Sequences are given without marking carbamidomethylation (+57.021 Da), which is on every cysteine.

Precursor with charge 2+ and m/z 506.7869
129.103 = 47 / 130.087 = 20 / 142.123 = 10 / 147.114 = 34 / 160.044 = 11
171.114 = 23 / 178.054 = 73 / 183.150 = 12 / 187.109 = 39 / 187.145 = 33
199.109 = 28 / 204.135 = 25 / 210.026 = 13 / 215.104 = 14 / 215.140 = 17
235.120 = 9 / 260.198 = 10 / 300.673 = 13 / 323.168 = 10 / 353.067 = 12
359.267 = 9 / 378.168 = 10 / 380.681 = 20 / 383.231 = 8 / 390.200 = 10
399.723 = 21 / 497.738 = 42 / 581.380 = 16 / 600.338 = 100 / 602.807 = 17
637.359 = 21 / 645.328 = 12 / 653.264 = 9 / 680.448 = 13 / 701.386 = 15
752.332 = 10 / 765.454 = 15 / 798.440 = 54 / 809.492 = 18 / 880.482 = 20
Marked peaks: 129.103 = y(1)-H2O+, 130.087 = y(1)-NH3+, 147.114 = y(1)+, 171.114 = LG internal, 187.109 = y(2)-NH3+, 187.145 = a(2)+, 199.109 = TP internal, 204.135 = y(2)+, 215.140 = b(2)+, 300.673 = y(6)++, 390.200 = y(4)+, 399.723 = y(8)++, 600.338 = y(6)+, 701.386 = y(7)+, 798.440 = y(8)+
Candidate peptides:
* ITPTPLGEGK (near certain, 99%)
Calculated mass: 1011.5601 Da; Mass error: -0.8 ppm; Share of listed intensity explained: 54%; Protein: Formate--tetrahydrofolate ligase (ftsH, Q1PUK7); Organism: Kuenenia stuttgartiensis; Specificity: one end was not made by the enzyme

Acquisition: The sample material stems from Candidatus Kuenenia stuttgartensis. Recorded for this sample: run type: fraction series; strain: CSTR1; material: cell extract; extract: size exclusion fraction F4 (0.5 mL); fraction: F4. Proteins were subjected to digestion with trypsin. The measurements used Orbitrap Fusion as the mass spectrometer and HCD for fragmentation.